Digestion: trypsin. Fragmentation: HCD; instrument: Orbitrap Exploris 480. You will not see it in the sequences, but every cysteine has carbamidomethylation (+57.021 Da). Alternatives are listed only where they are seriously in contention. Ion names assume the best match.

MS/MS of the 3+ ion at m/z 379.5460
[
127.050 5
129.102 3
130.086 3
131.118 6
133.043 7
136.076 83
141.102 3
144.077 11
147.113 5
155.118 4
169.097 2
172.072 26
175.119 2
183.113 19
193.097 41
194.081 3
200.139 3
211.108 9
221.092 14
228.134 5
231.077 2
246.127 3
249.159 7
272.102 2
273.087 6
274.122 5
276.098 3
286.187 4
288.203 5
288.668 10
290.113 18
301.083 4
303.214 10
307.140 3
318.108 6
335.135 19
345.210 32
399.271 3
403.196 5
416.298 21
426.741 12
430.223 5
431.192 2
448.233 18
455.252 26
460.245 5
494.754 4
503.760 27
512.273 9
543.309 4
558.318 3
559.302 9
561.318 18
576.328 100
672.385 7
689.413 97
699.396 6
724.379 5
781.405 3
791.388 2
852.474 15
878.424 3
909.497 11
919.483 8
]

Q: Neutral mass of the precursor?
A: 1135.616 Da; that is (m/z − 1.00728) times 3.

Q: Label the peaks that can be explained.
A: 576.328 y4, 689.413 y5, 136.076 immonium Y, 193.097 internal GY-CO, 345.210 y5(2+), 503.760 y8-NH3(2+), 455.252 y7(2+), 172.072 internal NG, 416.298 y3, 335.135 internal NGY, 852.474 y6, 221.092 internal GY, 426.741 y6(2+), 909.497 y7, 144.077 internal NG-CO, 288.668 y4(2+), 303.214 y2, 559.302 y4-NH3, 512.273 y8(2+), 211.108 b2-NH3, 672.385 y5-NH3, 133.043 immonium C(cam), 147.113 y1, 228.134 b2, 430.223 internal CLR, 274.122 internal LC, 543.309 internal LCLR, 286.187 y2-NH3, 129.102 y1-H2O, 130.086 y1-NH3, 399.271 y3-NH3, 558.318 y4-H2O, 200.139 a2, 246.127 internal LC-CO, 431.192 b4-NH3

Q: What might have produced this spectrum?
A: LNGYLCLRK
Posterior probability: 0.99